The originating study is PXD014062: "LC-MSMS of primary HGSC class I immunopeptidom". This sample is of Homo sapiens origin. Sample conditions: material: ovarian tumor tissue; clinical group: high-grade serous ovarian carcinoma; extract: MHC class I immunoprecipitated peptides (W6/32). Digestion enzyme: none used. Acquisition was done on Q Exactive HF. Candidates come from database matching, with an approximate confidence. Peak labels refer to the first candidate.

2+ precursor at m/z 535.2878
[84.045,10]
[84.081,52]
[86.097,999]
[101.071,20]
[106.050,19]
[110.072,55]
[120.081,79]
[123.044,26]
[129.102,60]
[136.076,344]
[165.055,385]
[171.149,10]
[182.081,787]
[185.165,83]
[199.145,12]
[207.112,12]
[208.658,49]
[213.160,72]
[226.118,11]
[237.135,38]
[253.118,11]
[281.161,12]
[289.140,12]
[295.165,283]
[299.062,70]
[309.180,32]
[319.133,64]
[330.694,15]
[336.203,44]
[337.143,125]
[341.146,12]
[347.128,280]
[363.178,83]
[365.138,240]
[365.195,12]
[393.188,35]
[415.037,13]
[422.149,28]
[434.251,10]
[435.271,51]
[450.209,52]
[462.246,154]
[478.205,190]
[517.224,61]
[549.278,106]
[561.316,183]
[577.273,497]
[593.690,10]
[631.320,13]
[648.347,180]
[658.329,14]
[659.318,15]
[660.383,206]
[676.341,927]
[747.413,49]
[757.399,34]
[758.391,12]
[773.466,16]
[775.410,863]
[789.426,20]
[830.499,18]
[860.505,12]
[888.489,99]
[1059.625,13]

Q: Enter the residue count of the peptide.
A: The peptide is 9 residues long.

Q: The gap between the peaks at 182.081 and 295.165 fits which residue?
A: A difference of 113.084 is observed; it matches leucine or isoleucine (L/I), residue mass 113.084.

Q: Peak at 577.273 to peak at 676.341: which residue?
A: The spacing comes out at 99.068. That corresponds to valine (V), residue mass 99.068.

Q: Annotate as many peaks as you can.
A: 84.045: imm(Q-NH3), 86.097: imm(L/I), 101.071: imm(Q), 110.072: imm(H), 136.076: imm(Y), 171.149: internal-VV-CO, 182.081: y1+, 185.165: internal-VL-CO, 199.145: internal-VV, 213.160: internal-VL, 226.118: internal-PQ, 237.135: internal-HV, 289.140: b5++, 295.165: y2+, 336.203: internal-HVV, 341.146: b3+, 363.178: internal-PQH, 365.195: internal-QHV, 435.271: internal-HVVV, 450.209: a4+, 462.246: internal-PQHV, 478.205: b4+, 549.278: a5+, 561.316: internal-PQHVV, 577.273: b5+, 648.347: a6+, 658.329: b6-H2O+, 659.318: b6-NH3+, 660.383: internal-PQHVVV, 676.341: b6+, 747.413: a7+, 757.399: b7-H2O+, 775.410: b7+, 860.505: a8+, 888.489: b8+

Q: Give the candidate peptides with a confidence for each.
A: {"DPQHVVVLY": 0.99}

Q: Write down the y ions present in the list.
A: y1 and y2.

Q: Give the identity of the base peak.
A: mz=86.097; ion=imm(L/I); description=the immonium ion of leucine or isoleucine

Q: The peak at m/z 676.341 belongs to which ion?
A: The identity of the m/z 676.341 peak is b6+: the first 6 residues (DPQHVV), charge 1+.